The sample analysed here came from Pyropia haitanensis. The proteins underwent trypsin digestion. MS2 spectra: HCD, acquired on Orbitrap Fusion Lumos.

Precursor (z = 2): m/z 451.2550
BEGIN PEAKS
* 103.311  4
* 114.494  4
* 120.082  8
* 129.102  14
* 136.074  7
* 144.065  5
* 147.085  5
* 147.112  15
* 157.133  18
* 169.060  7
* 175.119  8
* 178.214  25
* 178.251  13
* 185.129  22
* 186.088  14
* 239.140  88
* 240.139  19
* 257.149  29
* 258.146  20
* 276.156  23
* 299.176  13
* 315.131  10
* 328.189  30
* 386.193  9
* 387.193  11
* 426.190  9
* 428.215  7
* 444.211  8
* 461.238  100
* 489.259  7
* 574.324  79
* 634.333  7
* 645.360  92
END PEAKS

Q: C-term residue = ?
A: That is lysine (K).

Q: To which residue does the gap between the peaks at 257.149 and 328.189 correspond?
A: With a residue mass of 71.037, alanine (A) matches the gap of 71.040.

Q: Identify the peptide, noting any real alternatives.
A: [+42.0106]-TIAIGQEK
P(correct): 0.99

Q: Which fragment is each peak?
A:
147.11 y1
276.16 y2
461.24 y4
574.32 y5
645.36 y6
144.07 b1
257.15 b2
328.19 b3
129.10 y1-H2O
258.15 y2-H2O
387.19 y3-NH3
444.21 y4-NH3
239.14 b2-H2O
157.13 internal IA-CO
185.13 internal IA
186.09 internal GQ
315.13 internal GQE
428.22 internal IGQE

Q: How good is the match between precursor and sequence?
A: The calculated m/z comes out at 451.2531, for an error of +4.2 ppm.

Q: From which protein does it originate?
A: Photosystem II D2 protein (psbD, Q1XDD0, Pyropia yezoensis), residues 2 to 9; number of other genes with the same peptide: 1.